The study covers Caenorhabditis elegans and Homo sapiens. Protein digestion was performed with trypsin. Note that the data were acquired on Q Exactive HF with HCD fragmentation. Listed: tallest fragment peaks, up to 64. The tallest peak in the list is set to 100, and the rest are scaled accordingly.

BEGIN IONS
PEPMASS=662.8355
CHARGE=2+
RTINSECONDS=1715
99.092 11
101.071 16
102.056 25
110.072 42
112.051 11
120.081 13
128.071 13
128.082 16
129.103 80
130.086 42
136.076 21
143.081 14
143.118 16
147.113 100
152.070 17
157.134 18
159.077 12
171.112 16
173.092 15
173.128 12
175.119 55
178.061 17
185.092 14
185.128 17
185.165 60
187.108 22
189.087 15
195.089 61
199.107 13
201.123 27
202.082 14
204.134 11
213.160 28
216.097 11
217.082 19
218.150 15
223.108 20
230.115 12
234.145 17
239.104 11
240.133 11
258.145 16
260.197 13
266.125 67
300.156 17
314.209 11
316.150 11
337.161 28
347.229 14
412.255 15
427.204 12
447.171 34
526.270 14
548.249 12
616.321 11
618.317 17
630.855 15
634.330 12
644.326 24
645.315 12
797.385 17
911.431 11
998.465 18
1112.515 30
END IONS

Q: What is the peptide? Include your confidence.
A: LVNSNGDVVHDR
Estimated confidence: 0.99

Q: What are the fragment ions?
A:
y1 +R	175.119
y3 +HD	427.204
y4 +V	526.270
y7 +GDV	797.385
y8 +N	911.431
y9 +S	998.465
y10 +N	1112.515
b2 +LV	213.160
y10-NH3++	548.249
a2	185.165
imm(H)	110.072

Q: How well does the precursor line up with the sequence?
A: Expected m/z 662.8338; deviation +2.5 ppm.

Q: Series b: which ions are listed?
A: b2.

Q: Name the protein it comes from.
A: protein-disulfide reductase (C30H6.8, Q9XVR3, Caenorhabditis elegans), residues 141 to 152.

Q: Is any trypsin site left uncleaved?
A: None were missed.